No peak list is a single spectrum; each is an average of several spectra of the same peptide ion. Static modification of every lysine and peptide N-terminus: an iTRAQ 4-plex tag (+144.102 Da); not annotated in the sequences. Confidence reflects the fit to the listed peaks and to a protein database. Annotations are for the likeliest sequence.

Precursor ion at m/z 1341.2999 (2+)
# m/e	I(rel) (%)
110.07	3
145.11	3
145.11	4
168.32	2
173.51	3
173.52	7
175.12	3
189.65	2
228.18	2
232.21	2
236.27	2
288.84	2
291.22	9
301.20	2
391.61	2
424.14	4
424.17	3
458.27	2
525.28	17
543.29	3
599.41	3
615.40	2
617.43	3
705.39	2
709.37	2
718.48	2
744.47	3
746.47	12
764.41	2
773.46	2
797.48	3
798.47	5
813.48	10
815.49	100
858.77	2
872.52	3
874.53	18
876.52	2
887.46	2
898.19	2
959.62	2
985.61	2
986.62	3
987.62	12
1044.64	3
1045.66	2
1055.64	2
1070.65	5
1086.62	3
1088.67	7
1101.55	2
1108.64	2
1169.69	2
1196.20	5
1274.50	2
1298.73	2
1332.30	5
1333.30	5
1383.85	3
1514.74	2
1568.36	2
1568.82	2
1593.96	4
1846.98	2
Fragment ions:
ion	m/z
y1 +K	291.22
y6	815.49
y9 +VGD	1086.62
y11 +LV	1298.73
y14 +PVV	1593.96
y14^2	797.48
b3 +ISK	617.43
b4 +E	746.47
b5 +Q	874.53
b6 +I	987.62
b7 +T	1088.67
b10 +PVV	1383.85
b20^2	1196.20
y6-NH3	798.47
b3-H2O	599.41
b7-H2O	1070.65
a4	718.48
a6	959.62
precursor-H2O^2	1332.30
PGRVD internal	525.28
intact tag	145.11
Hits: {"ISKEQITPVVLVVGDPGRVDK": "confident"}
Molecular formula: C112[13C]9H209N30[15N]3O34
Share of listed intensity explained: 66%
Protein: Purine nucleoside phosphorylase (PNP, Q8I3X4)
Residues the ladder does not order: I1-K3, P8-V10, L11-V12, V13-D15, P16-D20

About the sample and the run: Sample: Plasmodium falciparum. The technique used to fragment the peptides was HCD.